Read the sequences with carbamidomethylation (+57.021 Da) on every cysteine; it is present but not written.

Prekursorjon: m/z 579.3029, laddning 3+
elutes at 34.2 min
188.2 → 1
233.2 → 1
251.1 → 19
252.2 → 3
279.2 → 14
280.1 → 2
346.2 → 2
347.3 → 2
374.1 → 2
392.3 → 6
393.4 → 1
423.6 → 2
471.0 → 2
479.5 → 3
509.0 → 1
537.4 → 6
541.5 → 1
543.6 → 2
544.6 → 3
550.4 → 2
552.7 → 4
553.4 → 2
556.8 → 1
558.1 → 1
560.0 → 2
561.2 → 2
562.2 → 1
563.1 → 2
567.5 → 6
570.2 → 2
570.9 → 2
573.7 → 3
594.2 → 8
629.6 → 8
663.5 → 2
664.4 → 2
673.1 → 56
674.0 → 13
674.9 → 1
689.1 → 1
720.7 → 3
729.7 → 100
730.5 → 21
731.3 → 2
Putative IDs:
1. DYLSALIDMNKPIDK - very strong
Elemental formula: C77H126N18O25S
Calculated mass: 1734.8862 Da
Mass error: +0.4 ppm
Share of listed intensity explained: 69%
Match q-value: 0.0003
Measured neutral mass: 1734.887 Da
Peaks accounted for: 251.1 -> a2+ | 279.2 -> b2+ | 392.3 -> b3+ | 393.4 -> b3+ 13C | 537.4 -> y9++ | 573.7 -> precursor-H2O+++ | 594.2 -> y10++ | 629.6 -> y11++ | 673.1 -> y12++ | 729.7 -> y13++

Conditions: Sample from Eubacterium limosum. Sample conditions: strain: ATCC 8486; genome: CP019962.1; material: cells; treatment: gamma-butyrobetaine as growth substrate; dose: 50 mM; medium: defined anaerobic low salt medium. Digestion protease: trypsin. Measured on Orbitrap Fusion. Fragments were measured at unit resolution, so match them within 0.5 m/z.